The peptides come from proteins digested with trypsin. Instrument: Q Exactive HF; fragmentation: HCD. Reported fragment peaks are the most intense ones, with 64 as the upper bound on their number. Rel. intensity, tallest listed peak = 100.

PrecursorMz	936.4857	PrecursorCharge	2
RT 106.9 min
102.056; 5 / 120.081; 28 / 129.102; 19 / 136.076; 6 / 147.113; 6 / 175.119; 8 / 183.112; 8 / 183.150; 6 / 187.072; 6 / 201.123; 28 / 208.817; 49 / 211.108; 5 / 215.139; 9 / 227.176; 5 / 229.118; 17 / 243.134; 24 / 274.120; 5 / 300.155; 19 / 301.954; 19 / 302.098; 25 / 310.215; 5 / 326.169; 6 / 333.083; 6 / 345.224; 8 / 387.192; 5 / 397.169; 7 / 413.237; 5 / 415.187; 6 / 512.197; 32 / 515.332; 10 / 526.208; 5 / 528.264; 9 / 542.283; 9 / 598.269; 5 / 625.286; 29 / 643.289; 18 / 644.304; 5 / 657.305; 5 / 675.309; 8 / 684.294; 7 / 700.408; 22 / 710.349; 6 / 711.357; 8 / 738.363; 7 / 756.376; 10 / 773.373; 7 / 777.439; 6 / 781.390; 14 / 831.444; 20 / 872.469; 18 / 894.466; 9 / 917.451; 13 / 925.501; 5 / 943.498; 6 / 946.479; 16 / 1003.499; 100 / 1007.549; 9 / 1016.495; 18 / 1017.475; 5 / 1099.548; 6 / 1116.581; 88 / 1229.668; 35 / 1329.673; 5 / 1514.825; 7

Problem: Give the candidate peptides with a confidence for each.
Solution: EVEGDLLLGDMGQGLGLR, highly likely, 90%

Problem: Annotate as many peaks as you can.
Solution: a1 = 102.06; y1 = 175.12; EG internal = 187.07; a2 = 201.12; b2-H2O = 211.11; LL internal = 227.18; b2 = 229.12; EGD internal = 302.10; y3 = 345.22; b4-H2O = 397.17; b4 = 415.19; b5-H2O = 512.20; y5 = 515.33; b6-H2O = 625.29; b6 = 643.29; y7 = 700.41; b7-H2O = 738.36; b7 = 756.38; y8 = 831.44; y9 = 946.48; y10 = 1003.50; y11-NH3 = 1099.55; y11 = 1116.58; y12 = 1229.67

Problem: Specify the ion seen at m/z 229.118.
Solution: The peak at m/z 229.118 is assigned to b2, which represents the first 2 residues (EV), charge 1+.

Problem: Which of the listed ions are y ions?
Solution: y1, y3, y5, y7, y8, y9, y10, y11 and y12.